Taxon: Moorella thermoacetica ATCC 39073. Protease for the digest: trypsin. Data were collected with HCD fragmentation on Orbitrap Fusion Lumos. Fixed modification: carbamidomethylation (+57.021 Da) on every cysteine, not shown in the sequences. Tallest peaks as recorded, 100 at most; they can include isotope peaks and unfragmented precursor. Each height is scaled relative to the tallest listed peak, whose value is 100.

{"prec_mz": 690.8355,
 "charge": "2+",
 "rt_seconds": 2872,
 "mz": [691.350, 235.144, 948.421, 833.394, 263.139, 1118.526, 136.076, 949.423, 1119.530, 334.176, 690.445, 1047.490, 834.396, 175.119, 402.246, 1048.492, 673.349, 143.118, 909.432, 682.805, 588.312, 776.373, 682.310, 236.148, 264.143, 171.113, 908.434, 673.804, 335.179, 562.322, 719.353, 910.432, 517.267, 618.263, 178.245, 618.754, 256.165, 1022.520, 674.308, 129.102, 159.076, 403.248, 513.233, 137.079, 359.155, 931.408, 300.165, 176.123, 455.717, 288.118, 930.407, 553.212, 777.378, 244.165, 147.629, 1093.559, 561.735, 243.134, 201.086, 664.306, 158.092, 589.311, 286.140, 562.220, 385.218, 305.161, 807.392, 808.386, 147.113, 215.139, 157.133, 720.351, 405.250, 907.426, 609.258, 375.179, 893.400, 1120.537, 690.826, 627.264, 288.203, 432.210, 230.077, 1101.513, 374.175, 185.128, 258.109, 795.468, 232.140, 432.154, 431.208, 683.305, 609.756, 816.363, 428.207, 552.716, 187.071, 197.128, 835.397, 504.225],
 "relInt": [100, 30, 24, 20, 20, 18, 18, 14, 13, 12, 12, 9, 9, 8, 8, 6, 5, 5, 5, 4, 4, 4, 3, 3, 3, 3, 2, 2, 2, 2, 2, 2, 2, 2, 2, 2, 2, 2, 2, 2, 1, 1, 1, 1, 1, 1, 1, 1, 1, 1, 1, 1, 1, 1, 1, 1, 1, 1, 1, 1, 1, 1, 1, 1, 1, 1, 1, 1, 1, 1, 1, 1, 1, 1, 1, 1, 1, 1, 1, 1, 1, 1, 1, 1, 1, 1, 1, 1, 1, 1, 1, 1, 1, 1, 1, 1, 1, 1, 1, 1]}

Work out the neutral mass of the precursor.
Take the m/z, subtract 1.00728, multiply what remains by 2, and you get 1379.656 Da.

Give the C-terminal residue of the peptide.
Arginine, i.e. R.

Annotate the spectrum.
175.119,y1
288.203,y2
402.246,y3
588.312,y5
719.353,y6
776.373,y7
833.394,y8
948.421,y9
1047.490,y10
1118.526,y11
263.139,b2
334.176,b3
158.092,y1-NH3
385.218,y3-NH3
816.363,y8-NH3
930.407,y9-H2O
235.144,a2
143.118,int VA-CO
159.076,int AD-CO
171.113,int VA
187.071,int AD
230.077,int DN
286.140,int AVD
432.154,int MADN
136.076,Y immonium
137.079,Y immonium iso1
176.123,y1 iso1
236.148,a2 iso1
264.143,b2 iso1
335.179,b3 iso1
403.248,y3 iso1
589.311,y5 iso1
720.351,y6 iso1
777.378,y7 iso1
834.396,y8 iso1
835.397,y8 iso2
931.408,y9-H2O iso1
949.423,y9 iso1
1048.492,y10 iso1
1119.530,y11 iso1
1120.537,y11 iso2

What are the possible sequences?
YVAVDGGMADNIR (high, 99%)

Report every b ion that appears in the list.
b2 and b3.